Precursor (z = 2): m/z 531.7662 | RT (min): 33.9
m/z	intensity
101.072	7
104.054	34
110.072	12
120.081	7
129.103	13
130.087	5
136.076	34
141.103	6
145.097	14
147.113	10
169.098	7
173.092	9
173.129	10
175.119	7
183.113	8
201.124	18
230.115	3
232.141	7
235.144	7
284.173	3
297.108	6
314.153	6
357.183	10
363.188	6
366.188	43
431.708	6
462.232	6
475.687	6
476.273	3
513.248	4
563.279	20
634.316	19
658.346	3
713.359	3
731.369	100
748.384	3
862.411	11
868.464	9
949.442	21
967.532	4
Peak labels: 175.119 -> y_1 +R; 232.141 -> y_2 +G; 462.232 -> y_4 +TE; 563.279 -> y_5 +T; 634.316 -> y_6 +A; 731.369 -> y_7 +P; 366.188 -> y_7++; 862.411 -> y_8 +M; 431.708 -> y_8++; 949.442 -> y_9 +S; 201.124 -> b_2 +IS; 713.359 -> y_7-H2O; 357.183 -> y_7-H2O++; 183.113 -> b_2-H2O; 314.153 -> b_3-H2O; 173.129 -> a_2; 141.103 -> internal-PA-CO; 145.097 -> internal-AT-CO; 169.098 -> internal-PA; 173.092 -> internal-AT; 104.054 -> imm(M)
Likeliest peptide: ISMPATTEGR
Est. probability: 99%
Modified residues: none
Formula: C43H75N13O16S
Calculated mass: 1061.5175 Da
Bonds covered: 8 of 9
Order taken from the database: T7-E8

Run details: Sample from Homo sapiens. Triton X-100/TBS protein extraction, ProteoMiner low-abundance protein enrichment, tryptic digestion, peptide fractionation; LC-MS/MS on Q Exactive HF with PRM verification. Fragment ions were generated by HCD.